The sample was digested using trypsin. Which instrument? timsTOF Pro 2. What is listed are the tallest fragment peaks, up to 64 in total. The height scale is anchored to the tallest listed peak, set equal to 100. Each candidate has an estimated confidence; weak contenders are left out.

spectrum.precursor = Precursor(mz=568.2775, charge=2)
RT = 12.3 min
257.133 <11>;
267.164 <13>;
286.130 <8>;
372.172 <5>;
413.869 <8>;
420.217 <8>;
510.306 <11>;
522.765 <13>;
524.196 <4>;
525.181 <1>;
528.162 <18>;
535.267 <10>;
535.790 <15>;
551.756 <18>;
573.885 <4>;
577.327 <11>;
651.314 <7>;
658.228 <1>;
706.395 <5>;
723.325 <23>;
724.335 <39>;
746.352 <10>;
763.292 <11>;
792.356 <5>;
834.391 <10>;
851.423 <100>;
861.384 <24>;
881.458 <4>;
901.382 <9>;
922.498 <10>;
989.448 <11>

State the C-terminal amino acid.
Lysine, i.e. K.

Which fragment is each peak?
mz,ion
723.325,y6
851.423,y7
746.352,b6
861.384,b7
989.448,b8
834.391,y7-NH3

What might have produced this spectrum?
FHKFDADQK (near certain)

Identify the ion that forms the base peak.
The ion observed at m/z 851.423 is y7. It represents the last 7 residues (KFDADQK), charge 1+.

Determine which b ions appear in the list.
b6, b7 and b8.

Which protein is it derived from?
Glycerol-3-phosphate dehydrogenase, mitochondrial (GPD2, P43304), residues 632 to 640.

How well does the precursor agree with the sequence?
Taking 568.2802 as the calculated m/z, the error equals -4.7 ppm.